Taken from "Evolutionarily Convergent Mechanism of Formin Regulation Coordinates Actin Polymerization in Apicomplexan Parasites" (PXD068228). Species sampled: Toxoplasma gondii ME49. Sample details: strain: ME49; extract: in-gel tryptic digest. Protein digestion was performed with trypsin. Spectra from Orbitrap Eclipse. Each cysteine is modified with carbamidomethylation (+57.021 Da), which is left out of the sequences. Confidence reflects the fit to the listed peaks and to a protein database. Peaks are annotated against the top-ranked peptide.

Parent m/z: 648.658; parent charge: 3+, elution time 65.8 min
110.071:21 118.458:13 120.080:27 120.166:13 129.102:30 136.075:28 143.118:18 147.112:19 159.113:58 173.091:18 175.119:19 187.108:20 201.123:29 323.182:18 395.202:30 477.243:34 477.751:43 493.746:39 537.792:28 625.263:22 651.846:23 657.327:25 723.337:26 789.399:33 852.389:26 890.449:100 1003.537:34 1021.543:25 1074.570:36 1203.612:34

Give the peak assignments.
175.119 -> y1 +R, 395.202 -> y3 +YG, 323.182 -> y5(2+) +HL, 789.399 -> y7 +GS, 890.449 -> y8 +T, 1003.537 -> y9 +L, 1074.570 -> y10 +A, 537.792 -> y10(2+), 1203.612 -> y11 +E, 651.846 -> y12(2+) +V, 625.263 -> b6-NH3, 723.337 -> b7-H2O, 852.389 -> b8-H2O, 110.071 -> imm H, 136.075 -> imm Y

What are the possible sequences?
QEAQNAVEALTGSHLYGR
Match probability: 99%

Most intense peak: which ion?
m/z: 890.449 | Ion: y8 | Description: the last 8 residues (TGSHLYGR), charge 1+

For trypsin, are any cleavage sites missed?
Missed cleavages: none.

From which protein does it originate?
RNA recognition motif-containing protein (TGME49_318690, S8GSA5), residues 1113 to 1130.